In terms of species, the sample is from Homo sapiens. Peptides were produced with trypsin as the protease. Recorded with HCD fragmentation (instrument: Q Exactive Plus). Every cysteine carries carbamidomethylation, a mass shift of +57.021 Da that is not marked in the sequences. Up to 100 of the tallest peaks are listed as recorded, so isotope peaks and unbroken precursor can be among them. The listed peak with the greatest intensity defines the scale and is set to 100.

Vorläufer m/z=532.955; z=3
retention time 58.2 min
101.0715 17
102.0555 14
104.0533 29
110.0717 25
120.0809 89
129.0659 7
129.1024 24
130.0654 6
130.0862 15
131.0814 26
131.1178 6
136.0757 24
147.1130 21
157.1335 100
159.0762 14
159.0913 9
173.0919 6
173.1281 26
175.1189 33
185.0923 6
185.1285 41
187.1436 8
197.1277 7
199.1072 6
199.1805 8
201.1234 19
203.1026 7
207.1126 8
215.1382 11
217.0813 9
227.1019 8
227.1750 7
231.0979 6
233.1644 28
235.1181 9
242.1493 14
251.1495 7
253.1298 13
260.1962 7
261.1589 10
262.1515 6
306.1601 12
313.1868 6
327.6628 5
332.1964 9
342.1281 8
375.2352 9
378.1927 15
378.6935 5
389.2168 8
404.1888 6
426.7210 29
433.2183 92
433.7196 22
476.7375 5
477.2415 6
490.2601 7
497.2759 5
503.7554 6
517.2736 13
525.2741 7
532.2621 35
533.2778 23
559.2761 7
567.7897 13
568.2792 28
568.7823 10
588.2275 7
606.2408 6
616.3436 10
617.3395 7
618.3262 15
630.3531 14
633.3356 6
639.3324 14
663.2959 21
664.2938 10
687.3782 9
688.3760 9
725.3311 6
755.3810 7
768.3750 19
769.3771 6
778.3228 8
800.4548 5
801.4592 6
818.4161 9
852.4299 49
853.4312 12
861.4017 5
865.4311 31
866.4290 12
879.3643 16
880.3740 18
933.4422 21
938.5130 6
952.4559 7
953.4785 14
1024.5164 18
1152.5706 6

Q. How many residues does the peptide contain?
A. 14 residues.

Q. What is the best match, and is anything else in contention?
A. ALFLQATPHQDISR (prob. 0.99)

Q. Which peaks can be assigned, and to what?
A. 101.07 is imm Q, 110.07 is imm H, 120.08 is imm F, 157.13 is a2, 175.12 is y1, 185.13 is b2, 262.15 is y2, 313.19 is int(LQA), 332.20 is b3, 375.24 is y3, 378.19 is y6^2, 378.69 is y6^2 13C, 389.22 is int(FLQ), 426.72 is y7^2, 477.24 is y8^2, 490.26 is y4, 503.76 is y9-H2O^2, 567.79 is y10-H2O^2, 568.28 is y10-NH3^2, 568.78 is y10-NH3^2 13C, 618.33 is y5, 633.34 is y11^2, 755.38 is y6, 852.43 is y7, 853.43 is y7 13C, 953.48 is y8, 1024.52 is y9, 1152.57 is y10

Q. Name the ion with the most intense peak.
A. The identity of the m/z 157.1335 peak is a2: the first 2 residues (AL), charge 1+, minus CO.

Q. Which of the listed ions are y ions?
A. y1, y2, y3, y4, y5, y6, y7, y8, y9, y10 and y11.

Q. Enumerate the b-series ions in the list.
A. b2 and b3.